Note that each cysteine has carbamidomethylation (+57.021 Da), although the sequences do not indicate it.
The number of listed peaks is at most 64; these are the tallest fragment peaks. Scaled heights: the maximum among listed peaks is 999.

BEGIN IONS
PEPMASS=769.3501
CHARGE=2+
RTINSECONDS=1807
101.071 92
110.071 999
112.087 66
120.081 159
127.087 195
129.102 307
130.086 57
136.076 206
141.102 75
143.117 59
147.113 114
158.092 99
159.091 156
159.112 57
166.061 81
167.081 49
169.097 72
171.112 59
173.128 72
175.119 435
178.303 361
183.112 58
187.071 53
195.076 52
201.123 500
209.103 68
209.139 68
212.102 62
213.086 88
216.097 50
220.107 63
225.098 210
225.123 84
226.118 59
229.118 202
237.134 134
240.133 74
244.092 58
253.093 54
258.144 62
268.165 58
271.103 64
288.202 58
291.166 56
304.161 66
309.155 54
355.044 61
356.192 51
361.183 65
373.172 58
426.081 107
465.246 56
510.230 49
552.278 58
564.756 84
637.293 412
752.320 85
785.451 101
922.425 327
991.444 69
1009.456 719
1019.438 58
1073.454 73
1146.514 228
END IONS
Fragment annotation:
- y(1) +R, 175.119
- y(2) +E, 304.161
- y(9), 1073.454
- b(2) +DI, 229.118
- b(4) +VH, 465.246
- b(5) +S, 552.278
- y(1)-NH3, 158.092
- y(5)-CH4SO, 637.293
- y(6)-CH4SO, 752.320
- y(8)-CH4SO, 922.425
- y(9)-CH4SO, 1009.456
- y(10)-CH4SO, 1146.514
- a(2), 201.123
- int SGL-H2O, 240.133
- int SGL, 258.144
- int SGLD, 373.172
- imm H, 110.071
- imm R-NH3, 112.087
- imm Y, 136.076
Ranking:
1) DIVHSGLDYSM[Oxidation]ER, probability 0.90
Modified residues: oxidation on M11
Chemical formula: C64H100N18O24S
Calculated monoisotopic mass: 1536.6879 Da
Bond coverage: 5 of 12
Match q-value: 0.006
Neutral mass: 1536.686 Da
Order not fixed by the main ion series: D1-I2, V3-H4, G6-M11

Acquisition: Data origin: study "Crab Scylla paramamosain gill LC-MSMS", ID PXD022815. Material from Scylla paramamosain was analysed. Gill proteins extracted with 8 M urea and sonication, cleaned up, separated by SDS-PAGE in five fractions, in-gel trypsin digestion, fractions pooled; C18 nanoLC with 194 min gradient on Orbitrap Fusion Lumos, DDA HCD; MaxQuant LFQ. Proteolysis: trypsin. These are HCD spectra acquired on Orbitrap Fusion Lumos.